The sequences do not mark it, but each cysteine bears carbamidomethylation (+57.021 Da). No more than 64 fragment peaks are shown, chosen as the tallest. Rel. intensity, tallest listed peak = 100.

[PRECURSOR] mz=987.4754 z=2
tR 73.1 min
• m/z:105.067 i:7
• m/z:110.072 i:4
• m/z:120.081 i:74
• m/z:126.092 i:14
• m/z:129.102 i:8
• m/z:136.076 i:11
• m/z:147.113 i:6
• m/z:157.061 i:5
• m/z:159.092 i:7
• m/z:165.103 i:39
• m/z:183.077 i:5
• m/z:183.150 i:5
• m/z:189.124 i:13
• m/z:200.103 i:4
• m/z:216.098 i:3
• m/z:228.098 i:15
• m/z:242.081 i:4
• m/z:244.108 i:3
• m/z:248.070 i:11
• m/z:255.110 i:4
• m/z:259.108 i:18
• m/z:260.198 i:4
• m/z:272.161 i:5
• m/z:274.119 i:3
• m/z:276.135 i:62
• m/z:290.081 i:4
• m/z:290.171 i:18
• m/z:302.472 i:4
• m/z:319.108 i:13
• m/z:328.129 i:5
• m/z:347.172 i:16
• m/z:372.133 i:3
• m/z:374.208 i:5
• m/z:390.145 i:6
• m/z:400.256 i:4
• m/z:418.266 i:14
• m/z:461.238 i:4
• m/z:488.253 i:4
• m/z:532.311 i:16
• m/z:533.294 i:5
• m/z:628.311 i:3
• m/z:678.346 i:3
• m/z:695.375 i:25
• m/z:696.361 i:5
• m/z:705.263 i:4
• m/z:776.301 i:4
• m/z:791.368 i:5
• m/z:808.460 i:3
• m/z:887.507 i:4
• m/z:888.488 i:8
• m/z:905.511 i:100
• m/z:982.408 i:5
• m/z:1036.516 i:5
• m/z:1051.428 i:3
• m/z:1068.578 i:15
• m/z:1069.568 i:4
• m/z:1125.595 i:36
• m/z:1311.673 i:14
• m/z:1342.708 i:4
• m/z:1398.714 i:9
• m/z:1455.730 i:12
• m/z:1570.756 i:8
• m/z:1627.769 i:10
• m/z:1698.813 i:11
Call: FQAGN[Deamidated]GSWGYPIYNGTLK
Match confidence: 99%
Theoretical neutral mass: 1972.9319 Da
Intensity explained: 69%
Bond coverage: 15 of 17
From protein: Plakophilin-1 (PKP1, Q13835)
Protein's organism: Homo sapiens
Order taken from the database: F1-Q2, G15-T16
Matched peaks:
y1: 147.113
y2: 260.198
y4: 418.266
y5: 532.311
y6: 695.375
y7: 808.460
y8: 905.511
y9: 1068.578
y10: 1125.595
y11: 1311.673
y12: 1398.714
y13: 1455.730
y14: 1570.756
y15: 1627.769
y16: 1698.813
b2: 276.135
b3: 347.172
y1-H2O: 129.102
y4-H2O: 400.256
y6-NH3: 678.346
y8-H2O: 887.507
y8-NH3: 888.488
b2-NH3: 259.108
b10-H2O: 1051.428
internal-QA: 200.103
internal-WG: 244.108
internal-GTL: 272.161
internal-SW: 274.119
internal-YPI: 374.208
internal-PIYN: 488.253
imm F: 120.081
imm Y: 136.076
imm W: 159.092

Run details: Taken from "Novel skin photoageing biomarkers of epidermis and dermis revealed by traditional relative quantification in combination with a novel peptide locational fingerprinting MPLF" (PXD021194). Organism: Homo sapiens. Conditions of this sample: material: skin epidermis. Digested with trypsin. Measured on Q Exactive (HCD).